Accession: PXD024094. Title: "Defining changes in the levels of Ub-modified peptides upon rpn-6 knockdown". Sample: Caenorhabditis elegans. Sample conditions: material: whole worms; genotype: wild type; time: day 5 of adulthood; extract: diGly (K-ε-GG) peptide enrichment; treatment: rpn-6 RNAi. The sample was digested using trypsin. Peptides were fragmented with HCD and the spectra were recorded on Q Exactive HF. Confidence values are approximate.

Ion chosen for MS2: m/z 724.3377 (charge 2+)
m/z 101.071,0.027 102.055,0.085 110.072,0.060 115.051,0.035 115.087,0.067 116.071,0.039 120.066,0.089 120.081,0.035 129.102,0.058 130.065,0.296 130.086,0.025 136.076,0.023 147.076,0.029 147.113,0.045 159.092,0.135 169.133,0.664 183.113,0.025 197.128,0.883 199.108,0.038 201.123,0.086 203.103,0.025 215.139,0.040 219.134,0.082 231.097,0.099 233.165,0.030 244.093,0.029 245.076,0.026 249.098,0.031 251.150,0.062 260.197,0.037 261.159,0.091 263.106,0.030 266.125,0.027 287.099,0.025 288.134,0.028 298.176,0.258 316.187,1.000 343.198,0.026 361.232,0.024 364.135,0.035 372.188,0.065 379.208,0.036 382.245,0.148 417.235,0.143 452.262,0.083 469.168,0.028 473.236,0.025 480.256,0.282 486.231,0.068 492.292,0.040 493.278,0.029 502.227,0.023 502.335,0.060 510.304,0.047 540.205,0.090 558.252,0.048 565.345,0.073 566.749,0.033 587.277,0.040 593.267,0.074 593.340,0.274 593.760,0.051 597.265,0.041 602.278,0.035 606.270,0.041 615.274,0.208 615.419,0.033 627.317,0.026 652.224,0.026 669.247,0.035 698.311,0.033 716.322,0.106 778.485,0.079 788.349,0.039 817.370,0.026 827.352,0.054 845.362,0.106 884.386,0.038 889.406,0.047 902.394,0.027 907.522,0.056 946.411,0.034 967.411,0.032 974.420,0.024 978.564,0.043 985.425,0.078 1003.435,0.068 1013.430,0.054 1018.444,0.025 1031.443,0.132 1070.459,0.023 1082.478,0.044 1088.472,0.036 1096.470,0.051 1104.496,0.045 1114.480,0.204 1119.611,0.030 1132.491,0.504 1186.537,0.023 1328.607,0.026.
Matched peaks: y1-H2O (102.055), b2 (115.051), y1 (120.066), imm(W) (159.092), y2-H2O (201.123), y2 (219.134), b3 (244.093), y3-H2O (298.176), y3 (316.187), y4 (417.235), internal K(gg)ET (473.236), b4 (486.231), internal GEK(gg)E (558.252), b9(2+) (566.749), a5 (587.277), b5-H2O (597.265), internal EK(gg)ET (602.278), b10-H2O(2+) (606.270), b5 (615.274), b6-H2O (698.311), b6 (716.322), a7 (817.370), b7-H2O (827.352), b7 (845.362), b8-H2O (1013.430), b8 (1031.443), a9 (1104.496), b9-H2O (1114.480), b9 (1132.491), b11 (1328.607)
First choice: GGEK(gg)ETEWTPVT (near certain)
Modified residues: a diglycine remnant of ubiquitin on K4 | Molecular formula: C62H94N16O24 | Theoretical neutral mass: 1446.6627 Da | Protein: Small ribosomal subunit protein uS5 (rps-2, P51403) | Location: 50-61 | Species: Caenorhabditis elegans | Precursor neutral mass: 1446.661 Da | Specificity: one end was not made by the enzyme